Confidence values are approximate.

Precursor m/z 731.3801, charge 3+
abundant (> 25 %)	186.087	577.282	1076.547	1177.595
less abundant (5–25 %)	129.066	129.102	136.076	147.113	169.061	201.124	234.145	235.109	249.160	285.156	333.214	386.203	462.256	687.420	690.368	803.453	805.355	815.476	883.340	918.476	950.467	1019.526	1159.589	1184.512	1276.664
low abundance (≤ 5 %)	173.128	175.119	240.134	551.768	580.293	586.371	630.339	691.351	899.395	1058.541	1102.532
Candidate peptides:
* GAVASGHLQEPATSAQTALLNR | fairly confident, 90%
Modifications: none
Elemental formula: C92H154N30O32
Calculated monoisotopic mass: 2191.1345 Da
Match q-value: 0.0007
Organism: Rattus norvegicus
Precursor neutral mass: 2191.118 Da
Marked peaks:
ion	m/z
b10	950.467
b5	386.203
y6	687.420
y7	815.476
b2	129.066
b7	580.293
y5	586.371
y1	175.119

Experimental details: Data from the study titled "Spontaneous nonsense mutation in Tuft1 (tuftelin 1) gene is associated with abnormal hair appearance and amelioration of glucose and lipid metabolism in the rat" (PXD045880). The origin of the sample is Rattus norvegicus. Experimental condition: strain: BXH6 recombinant inbred; material: liver; genotype: Tuft1 nonsense mutant. Proteins were cut into peptides with trypsin. Setup: Orbitrap Exploris 480, HCD.